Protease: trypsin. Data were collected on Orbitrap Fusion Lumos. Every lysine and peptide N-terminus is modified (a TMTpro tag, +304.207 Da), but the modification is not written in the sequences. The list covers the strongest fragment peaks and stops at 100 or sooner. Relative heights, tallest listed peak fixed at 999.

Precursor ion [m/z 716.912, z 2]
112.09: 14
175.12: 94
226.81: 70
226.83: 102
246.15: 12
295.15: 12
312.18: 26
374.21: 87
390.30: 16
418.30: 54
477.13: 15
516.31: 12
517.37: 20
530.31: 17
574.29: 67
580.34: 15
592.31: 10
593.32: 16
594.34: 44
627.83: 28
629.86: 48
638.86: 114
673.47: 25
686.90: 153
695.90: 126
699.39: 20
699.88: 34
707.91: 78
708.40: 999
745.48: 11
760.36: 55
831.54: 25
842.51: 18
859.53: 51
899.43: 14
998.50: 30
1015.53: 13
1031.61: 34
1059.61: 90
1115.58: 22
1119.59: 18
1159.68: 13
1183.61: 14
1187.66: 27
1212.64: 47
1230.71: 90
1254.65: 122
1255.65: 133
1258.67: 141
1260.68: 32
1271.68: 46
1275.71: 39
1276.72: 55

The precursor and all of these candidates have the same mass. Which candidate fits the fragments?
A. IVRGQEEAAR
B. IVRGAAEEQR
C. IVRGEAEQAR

Answer: C
Matching b and y ions: 10 for A, 7 for B and 15 for C.

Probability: 0.99
Matched peaks: 112.09 (R-NH3 immonium), 175.12 (y1), 246.15 (y2), 374.21 (y3), 390.30 (a1), 418.30 (b1), 517.37 (b2), 530.31 (b7^2+), 574.29 (y5), 594.34 (b8^2+), 629.86 (b9^2+), 673.47 (b3), 707.91 (prec-H2O^2+), 708.40 (prec-NH3^2+), 760.36 (y7), 831.54 (a5), 842.51 (b5-NH3), 859.53 (b5), 899.43 (y8-NH3), 998.50 (y9-NH3), 1015.53 (y9), 1031.61 (a7), 1059.61 (b7), 1159.68 (a8), 1187.66 (b8)